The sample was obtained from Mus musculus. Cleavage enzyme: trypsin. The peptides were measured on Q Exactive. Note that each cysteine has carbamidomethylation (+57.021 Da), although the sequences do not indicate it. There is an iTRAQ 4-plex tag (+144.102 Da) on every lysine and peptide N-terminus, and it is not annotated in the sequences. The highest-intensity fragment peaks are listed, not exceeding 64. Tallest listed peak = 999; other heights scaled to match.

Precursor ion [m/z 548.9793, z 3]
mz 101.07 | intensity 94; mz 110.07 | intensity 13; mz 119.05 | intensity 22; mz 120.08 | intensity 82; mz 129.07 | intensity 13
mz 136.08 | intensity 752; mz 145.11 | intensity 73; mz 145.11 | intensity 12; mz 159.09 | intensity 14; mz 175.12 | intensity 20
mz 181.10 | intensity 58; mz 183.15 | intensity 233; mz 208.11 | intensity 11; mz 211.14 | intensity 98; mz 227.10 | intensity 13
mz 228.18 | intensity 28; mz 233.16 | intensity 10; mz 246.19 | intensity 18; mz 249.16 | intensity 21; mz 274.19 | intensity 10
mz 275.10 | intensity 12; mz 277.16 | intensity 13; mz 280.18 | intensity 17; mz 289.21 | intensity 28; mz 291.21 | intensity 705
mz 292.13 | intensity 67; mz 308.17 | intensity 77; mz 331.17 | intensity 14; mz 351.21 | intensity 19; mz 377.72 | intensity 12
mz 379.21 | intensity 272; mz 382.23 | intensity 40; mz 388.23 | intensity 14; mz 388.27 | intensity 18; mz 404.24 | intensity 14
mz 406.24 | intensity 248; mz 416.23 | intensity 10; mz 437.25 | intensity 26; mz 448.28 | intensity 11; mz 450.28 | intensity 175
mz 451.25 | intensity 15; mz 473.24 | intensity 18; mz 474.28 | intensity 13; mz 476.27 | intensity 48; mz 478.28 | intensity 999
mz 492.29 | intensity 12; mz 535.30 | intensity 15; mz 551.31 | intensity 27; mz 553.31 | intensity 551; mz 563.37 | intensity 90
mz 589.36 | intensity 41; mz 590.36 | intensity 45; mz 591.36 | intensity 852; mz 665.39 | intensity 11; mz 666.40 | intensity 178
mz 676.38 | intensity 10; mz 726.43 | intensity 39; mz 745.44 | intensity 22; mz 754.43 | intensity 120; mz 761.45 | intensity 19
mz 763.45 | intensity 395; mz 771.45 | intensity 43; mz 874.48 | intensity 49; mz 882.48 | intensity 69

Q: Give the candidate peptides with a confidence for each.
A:
1. YAVLYQPLFDK | 0.99

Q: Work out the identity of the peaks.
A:
mz,ion
291.21,y1
406.24,y2
553.31,y3
277.16,y3 2+
666.40,y4
763.45,y5
382.23,y5 2+
308.17,b1
379.21,b2
478.28,b3
591.36,b4
754.43,b5
882.48,b6
274.19,y1-NH3
388.23,y2-H2O
535.30,y3-H2O
745.44,y5-H2O
874.48,y6-NH3
437.25,y6-H2O 2+
280.18,a1
351.21,a2
450.28,a3
563.37,a4
726.43,a5
183.15,internal-PL-CO
211.14,internal-PL
292.13,internal-YQ
473.24,internal-PLFD
101.07,Q immonium
120.08,F immonium
136.08,Y immonium
145.11,whole tag

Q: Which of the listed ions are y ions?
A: y1, y2, y3, y4 and y5.